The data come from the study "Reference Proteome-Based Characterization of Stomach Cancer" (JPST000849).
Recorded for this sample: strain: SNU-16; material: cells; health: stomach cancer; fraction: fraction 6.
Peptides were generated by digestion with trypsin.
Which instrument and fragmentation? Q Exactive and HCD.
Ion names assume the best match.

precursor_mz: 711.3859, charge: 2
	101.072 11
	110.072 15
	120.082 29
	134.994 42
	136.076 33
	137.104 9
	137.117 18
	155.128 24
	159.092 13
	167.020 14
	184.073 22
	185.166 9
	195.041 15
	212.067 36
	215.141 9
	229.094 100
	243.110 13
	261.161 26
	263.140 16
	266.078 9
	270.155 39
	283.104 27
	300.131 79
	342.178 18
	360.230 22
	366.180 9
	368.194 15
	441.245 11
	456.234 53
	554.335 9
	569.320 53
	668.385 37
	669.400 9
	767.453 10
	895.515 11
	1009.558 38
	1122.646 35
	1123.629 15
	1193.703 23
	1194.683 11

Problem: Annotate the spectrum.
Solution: 101.07 Imm-Q | 137.12 y_1-H2O | 155.13 y_1 | 159.09 Imm-W | 212.07 b_2-NH3 | 229.09 b_2 | 243.11 internal-NQ | 270.16 y_2 | 283.10 b_3-NH3 | 300.13 b_3 | 342.18 internal-NQV | 441.25 internal-NQVV | 456.23 y_3 | 569.32 y_4 | 668.39 y_5 | 767.45 y_6 | 895.52 y_7 | 1009.56 y_8 | 1122.65 y_9

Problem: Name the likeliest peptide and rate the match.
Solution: NNALNQVVLWDK[Label:13C(6)15N(2)] (confidence 0.99)

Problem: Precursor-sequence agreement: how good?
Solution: Computed m/z 711.3850, giving +1.3 ppm error.

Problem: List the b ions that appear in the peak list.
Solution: b2 and b3.